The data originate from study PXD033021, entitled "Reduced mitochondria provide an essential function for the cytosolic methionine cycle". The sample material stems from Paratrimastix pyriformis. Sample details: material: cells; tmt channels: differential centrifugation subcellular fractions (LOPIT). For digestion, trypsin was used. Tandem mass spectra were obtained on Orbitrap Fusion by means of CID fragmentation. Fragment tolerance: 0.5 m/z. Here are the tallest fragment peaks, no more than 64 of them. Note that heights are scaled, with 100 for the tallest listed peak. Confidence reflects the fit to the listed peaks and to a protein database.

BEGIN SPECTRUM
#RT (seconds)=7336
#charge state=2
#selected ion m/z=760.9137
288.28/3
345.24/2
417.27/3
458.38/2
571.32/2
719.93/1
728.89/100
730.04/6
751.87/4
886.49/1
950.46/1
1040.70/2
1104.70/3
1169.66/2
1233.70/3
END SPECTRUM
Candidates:
* [TMT6plex]-DIIGM[Oxidation]TLDEIR 99%
PTMs: a TMT 6/10/11-plex tag on the N-terminus and oxidation on M5
Bond coverage: 5 of 10
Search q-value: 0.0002
Protein: Protein ARV (PAPYR_5407, A0ABQ8UI20)
Species: Paratrimastix pyriformis
Neutral mass: 1519.813 Da
Residues the ladder does not order: G4-D8, I10-R11
Fragment ions: y2 (288.28); b1 (345.24); y3 (417.27); b2 (458.38); b3 (571.32); parent-H2O++ (751.87); b8 (1104.70); b9 (1233.70)